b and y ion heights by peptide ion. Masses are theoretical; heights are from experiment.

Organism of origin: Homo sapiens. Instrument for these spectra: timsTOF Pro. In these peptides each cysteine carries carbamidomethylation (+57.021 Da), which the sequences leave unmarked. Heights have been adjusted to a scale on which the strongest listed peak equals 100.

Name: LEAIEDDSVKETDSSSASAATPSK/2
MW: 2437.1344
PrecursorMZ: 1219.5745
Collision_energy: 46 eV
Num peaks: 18
314.171 60 b3
331.198 84 y3
432.245 86 y4
503.282 100 y5
556.298 57 b5
574.320 54 y6
661.352 66 y7
671.325 89 b6
786.352 14 b7
819.421 17 y9
972.452 33 b9
993.485 64 y11
1100.547 16 b10
1209.559 37 y13
1229.590 51 b11
1338.602 16 y14
1445.664 34 b13
1466.697 56 y15

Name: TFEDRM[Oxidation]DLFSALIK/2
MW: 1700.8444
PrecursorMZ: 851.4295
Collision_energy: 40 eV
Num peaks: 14
260.197 100 y2
373.281 25 y3
444.318 23 y4
493.193 25 b4
531.350 35 y5
649.294 39 b5
678.419 24 y6
791.503 75 y7
796.329 25 b6
911.356 20 b7
1024.440 49 b8
1258.541 10 b10
1329.578 54 b11
1442.662 32 b12

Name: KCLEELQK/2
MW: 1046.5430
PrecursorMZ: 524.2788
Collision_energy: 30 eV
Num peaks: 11
289.133 92 b2
388.255 80 y3
402.217 47 b3
517.298 45 y4
531.260 38 b4
646.341 58 y5
660.302 22 b5
759.425 65 y6
773.386 63 b6
901.445 31 b7
919.455 100 y7